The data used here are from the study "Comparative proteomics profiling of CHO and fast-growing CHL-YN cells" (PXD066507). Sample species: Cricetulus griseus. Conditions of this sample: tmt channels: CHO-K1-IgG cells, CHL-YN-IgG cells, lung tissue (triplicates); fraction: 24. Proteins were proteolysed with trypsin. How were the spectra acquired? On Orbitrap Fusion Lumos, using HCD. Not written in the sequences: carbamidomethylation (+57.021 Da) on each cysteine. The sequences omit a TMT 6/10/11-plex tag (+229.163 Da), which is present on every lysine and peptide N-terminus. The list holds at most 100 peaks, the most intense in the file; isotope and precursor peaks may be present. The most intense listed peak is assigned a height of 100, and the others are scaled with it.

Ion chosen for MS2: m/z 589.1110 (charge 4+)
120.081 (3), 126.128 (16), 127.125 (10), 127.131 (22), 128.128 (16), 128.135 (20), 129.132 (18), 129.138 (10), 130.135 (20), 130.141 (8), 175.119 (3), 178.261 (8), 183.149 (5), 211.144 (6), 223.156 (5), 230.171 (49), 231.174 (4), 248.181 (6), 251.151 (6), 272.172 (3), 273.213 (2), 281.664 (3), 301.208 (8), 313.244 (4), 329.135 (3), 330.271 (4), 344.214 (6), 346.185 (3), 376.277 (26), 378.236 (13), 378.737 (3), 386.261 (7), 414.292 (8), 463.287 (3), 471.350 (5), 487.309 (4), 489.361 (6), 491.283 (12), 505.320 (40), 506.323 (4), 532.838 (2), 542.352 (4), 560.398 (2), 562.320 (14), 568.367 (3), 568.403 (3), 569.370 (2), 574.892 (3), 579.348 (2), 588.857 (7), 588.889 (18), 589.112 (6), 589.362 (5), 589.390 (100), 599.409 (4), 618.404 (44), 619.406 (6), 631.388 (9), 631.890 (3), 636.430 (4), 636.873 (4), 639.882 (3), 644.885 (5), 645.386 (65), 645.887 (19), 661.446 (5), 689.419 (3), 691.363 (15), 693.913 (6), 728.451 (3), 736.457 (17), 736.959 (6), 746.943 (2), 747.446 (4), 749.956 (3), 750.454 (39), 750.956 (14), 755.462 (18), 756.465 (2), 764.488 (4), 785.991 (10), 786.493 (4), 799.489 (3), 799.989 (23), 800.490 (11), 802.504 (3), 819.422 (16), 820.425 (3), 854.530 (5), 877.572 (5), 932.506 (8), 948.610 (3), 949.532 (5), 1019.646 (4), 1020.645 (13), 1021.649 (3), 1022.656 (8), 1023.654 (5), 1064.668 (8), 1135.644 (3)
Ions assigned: immonium F 120.08 | tag reporter 126.13 | tag reporter 127.13 | tag reporter 127.13 | tag reporter 128.13 | tag reporter 128.14 | tag reporter 129.13 | tag reporter 129.14 | tag reporter 130.14 | tag reporter 130.14 | int PL-CO 183.15 | int PL 211.14 | int HL-CO 223.16 | intact tag 230.17 | intact tag iso1 231.17 | int HL 251.15 | b_1 344.21 | y_1 376.28 | y_4++ 378.24 | y_4++ iso1 378.74 | a_2 463.29 | int LK 471.35 | y_2-H2O 487.31 | b_2 491.28 | y_2 505.32 | y_2 iso1 506.32 | y_7++ 532.84 | b_3 562.32 | int LKP 568.40 | b_11+++ 579.35 | prec++++ 589.11 | prec++++ iso1 589.36 | int QLK 599.41 | y_3 618.40 | y_3 iso1 619.41 | b_7-NH3++ 636.87 | b_7++ 645.39 | b_7++ iso1 645.89 | b_4 691.36 | b_8++ 693.91 | int EQLK 728.45 | b_9++ 750.45 | b_9++ iso1 750.96 | y_4 755.46 | y_4 iso1 756.47 | b_10++ 799.99 | b_10++ iso1 800.49 | b_5 819.42 | b_5 iso1 820.43 | y_5 854.53 | b_6 932.51 | y_7 1064.67
Assignment: NFAEQLKPLVHLEK
How sure: very strong, 99%
Mods: only the fixed ones | Chemical formula: C101[13C]12H184N23[15N]3O27 | Error: +0.5 ppm | Bonds covered: 13 of 13 | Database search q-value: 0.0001 | Protein match: Mediator of RNA polymerase II transcription subunit 18 (Med18, G3H1Z1) | Taxon: Cricetulus griseus | Measured neutral mass: 2352.415 Da